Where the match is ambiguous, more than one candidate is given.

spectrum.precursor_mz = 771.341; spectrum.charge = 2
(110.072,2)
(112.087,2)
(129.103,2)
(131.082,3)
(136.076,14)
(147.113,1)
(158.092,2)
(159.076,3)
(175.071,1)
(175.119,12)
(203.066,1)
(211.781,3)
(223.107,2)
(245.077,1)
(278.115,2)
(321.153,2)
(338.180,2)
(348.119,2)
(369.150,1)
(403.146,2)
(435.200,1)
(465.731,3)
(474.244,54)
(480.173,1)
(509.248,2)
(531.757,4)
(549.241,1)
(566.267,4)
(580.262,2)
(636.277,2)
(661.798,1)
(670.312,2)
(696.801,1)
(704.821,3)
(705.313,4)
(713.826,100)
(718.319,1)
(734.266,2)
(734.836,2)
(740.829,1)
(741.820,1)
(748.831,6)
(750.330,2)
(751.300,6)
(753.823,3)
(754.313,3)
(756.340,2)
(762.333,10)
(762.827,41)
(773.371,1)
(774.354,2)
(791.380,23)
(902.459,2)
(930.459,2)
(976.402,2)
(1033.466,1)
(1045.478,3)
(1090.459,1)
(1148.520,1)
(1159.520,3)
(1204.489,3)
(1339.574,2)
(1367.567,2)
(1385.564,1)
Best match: N(deam)SYNDRPQGGNYR 0.99
Elemental formula: C63H92N22O24 | Monoisotopic mass: 1540.6655 Da | Bond coverage: 10 of 12 | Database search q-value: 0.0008 | From protein: ATP-dependent RNA helicase DBP2 (DBP2, P24783) | Species: Saccharomyces cerevisiae | Precursor neutral mass: 1540.667 Da | Stretches of unproven order: Y3-N4, P7-Q8
What each peak is:
immonium R-NH3: 112.087
immonium Y: 136.076
y1-NH3: 158.092
a2: 175.071
y1: 175.119
b2: 203.066
internal YN: 278.115
y2-NH3: 321.153
y2: 338.180
b3-H2O: 348.119
y3-NH3: 435.200
y8-NH3 2+: 465.731
y8 2+: 474.244
b4: 480.173
y4: 509.248
y9 2+: 531.757
y5-NH3: 549.241
y5: 566.267
y10-NH3 2+: 580.262
y11-NH3 2+: 661.798
y11 2+: 670.312
y12-H2O 2+: 704.821
y12-NH3 2+: 705.313
y12 2+: 713.826
b6-NH3: 734.266
b6: 751.300
prec-H2O 2+: 762.333
prec-NH3 2+: 762.827
y7-NH3: 774.354
y7: 791.380
y8-NH3: 930.459
b8: 976.402
y9-NH3: 1045.478
b10: 1090.459
y10-NH3: 1159.520
b11: 1204.489
a12: 1339.574
b12: 1367.567

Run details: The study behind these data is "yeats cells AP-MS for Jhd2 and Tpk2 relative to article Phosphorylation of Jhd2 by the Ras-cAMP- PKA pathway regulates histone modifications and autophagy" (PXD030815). Sample origin: Saccharomyces cerevisiae. The peptides result from digestion with trypsin. Fragmentation was carried out by HCD, with Q Exactive HF as the instrument.